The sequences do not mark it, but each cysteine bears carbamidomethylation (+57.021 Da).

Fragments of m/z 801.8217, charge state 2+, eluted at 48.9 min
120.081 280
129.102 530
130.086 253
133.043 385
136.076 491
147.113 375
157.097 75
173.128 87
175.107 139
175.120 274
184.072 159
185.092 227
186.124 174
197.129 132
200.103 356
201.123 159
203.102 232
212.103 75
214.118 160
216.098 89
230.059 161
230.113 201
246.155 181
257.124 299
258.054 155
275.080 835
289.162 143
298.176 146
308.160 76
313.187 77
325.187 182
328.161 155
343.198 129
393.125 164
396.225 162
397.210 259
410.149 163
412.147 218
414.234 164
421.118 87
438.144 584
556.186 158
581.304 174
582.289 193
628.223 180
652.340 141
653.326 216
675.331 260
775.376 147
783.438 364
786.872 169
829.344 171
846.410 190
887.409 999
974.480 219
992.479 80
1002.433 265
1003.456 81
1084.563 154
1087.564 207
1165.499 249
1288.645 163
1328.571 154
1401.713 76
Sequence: CNYYDPDGNEDLK, probability 99%
Explained intensity: 42%
Backbone bonds with an ion: 6 of 12
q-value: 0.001
Source protein: Ubiquitin carboxyl-terminal hydrolase (GL50803_0014460, A8BBI7)
Position in protein: 140-152
Protein's organism: Giardia intestinalis
Observed mass: 1601.629 Da
Residues the ladder does not order: C1-N2, P6-D7, G8-L12
Explained peaks:
ion	m/z
y1-H2O	129.102
y1-NH3	130.086
a1	133.043
immonium Y	136.076
y1	147.113
b2-NH3	258.054
b2	275.080
a3	410.149
b3-NH3	421.118
b3	438.144
int PDGNED	628.223
y6	675.331
y8	887.409
y9	1002.433
y10	1165.499
y11	1328.571

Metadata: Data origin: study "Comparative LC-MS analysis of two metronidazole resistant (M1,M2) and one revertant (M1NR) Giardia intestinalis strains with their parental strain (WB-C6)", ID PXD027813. This one is from Giardia lamblia ATCC 50803. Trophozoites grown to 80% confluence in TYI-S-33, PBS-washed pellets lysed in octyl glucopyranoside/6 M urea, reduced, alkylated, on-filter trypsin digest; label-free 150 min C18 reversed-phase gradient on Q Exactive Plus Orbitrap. Sample details: material: trophozoite cells; medium: TYI-S-33; strain: WB-C6; genotype: parental, metronidazole sensitive. Digested with trypsin. These are HCD spectra acquired on Q Exactive Plus.